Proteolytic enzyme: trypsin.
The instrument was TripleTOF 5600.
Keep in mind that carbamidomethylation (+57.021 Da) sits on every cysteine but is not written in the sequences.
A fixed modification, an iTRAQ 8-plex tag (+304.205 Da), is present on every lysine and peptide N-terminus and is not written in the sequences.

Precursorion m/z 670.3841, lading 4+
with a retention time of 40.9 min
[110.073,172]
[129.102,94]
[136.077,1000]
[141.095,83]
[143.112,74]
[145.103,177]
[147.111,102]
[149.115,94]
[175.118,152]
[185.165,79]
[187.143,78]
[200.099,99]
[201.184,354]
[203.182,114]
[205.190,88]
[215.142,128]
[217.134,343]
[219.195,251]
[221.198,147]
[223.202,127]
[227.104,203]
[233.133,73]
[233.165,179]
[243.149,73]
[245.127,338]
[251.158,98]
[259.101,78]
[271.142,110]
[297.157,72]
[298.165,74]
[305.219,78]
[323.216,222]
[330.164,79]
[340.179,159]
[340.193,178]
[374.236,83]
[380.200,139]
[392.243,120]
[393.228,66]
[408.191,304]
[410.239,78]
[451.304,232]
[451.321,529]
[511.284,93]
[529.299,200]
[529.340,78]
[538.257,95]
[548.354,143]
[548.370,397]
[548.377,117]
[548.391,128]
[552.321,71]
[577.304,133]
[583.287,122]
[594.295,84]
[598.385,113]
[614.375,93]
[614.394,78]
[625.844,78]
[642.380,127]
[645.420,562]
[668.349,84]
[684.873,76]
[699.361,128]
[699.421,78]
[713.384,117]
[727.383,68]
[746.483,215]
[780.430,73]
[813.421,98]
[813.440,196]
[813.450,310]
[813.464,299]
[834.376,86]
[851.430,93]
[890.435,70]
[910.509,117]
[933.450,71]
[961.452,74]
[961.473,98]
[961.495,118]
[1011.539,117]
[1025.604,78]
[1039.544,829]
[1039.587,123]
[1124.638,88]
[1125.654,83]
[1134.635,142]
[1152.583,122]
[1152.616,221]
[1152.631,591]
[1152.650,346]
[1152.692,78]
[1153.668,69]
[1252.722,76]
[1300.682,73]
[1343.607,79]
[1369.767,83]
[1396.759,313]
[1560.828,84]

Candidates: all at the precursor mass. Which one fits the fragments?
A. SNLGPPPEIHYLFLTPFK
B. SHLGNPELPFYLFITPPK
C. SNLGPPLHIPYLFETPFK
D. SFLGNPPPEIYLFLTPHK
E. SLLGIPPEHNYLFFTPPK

B.

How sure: confident
Interpreted peaks: {"110.073": "Imm-H", "136.077": "Imm-Y", "323.216": "y3^2+", "392.243": "b1", "408.191": "int PFY", "451.321": "y1", "511.284": "b2-18", "529.299": "b2", "548.370": "y2", "614.394": "a3", "642.380": "b3", "645.420": "y3", "699.421": "b4", "746.483": "y4", "813.450": "b5", "910.509": "b6", "1039.544": "b7", "1124.638": "a8", "1134.635": "b8-18", "1152.631": "b8", "1396.759": "b10"}